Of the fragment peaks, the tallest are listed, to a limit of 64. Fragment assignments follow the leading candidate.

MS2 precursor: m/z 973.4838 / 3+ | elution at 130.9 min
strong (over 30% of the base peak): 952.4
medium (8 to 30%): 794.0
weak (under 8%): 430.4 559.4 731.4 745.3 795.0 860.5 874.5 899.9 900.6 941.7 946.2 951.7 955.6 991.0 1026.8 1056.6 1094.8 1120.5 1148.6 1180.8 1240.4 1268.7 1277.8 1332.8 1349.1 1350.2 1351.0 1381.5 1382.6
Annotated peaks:
mz,ion
731.4,y4
794.0,y10(2+)
874.5,b5
1332.8,b9
952.4,b13(2+)
Top hit: (+229.16)-AEEWEVM(+15.99)PDLFFYREPEEK(+229.16) (probable)
Modified residues: a TMT 6/10/11-plex tag on the N-terminus, oxidation on M7 and a TMT 6/10/11-plex tag on K19
Molecular formula: C129[13C]8H198N26[15N]2O40S
Monoisotopic mass: 2917.4250 Da
Backbone bonds with an ion: 4 of 18
Protein's organism: Paratrimastix pyriformis
Observed mass: 2917.430 Da
Stretches of unproven order: A1-E5, V6-D9, L10-Y13, R14-E15, P16-K19

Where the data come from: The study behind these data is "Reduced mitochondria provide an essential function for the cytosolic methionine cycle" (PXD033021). Species of origin: Paratrimastix pyriformis. Conditions of this sample: material: cells; tmt channels: differential centrifugation subcellular fractions (LOPIT). Cleavage enzyme: trypsin. Mass spectrometer Orbitrap Fusion, fragmentation CID. The fragment scans are low resolution (about ±0.5 m/z).